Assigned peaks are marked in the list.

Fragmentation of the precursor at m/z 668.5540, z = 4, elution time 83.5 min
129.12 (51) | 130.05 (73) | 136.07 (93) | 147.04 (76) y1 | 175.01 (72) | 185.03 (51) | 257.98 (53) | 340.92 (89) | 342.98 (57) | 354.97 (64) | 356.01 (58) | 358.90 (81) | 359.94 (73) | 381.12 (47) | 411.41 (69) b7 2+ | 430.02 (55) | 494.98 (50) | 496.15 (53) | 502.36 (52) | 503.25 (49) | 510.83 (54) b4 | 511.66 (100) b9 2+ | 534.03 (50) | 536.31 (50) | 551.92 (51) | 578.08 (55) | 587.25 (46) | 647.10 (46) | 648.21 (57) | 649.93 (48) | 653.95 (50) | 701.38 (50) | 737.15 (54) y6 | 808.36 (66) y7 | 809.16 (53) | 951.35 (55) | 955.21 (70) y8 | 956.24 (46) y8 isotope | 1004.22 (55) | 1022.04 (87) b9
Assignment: HDEESHSLSPPGENTVM(ox)ADSFQIK (90%)
Modified residues: oxidation on M17
Formula: C112H171N31O43S
Error: +0.0 ppm
Explained intensity: 26%
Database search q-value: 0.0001
From protein: Calmin (CLMN, Q96JQ2)
Organism: Homo sapiens
Observed mass: 2670.187 Da

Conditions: The sample comes from Homo sapiens. The sample: run type: fraction series; material: subcutaneous adipose tissue; fraction: gel slice 1. Digestion of the proteins employed trypsin. Spectra from Orbitrap Fusion Lumos. Fragment m/z values are accurate only to about 0.5.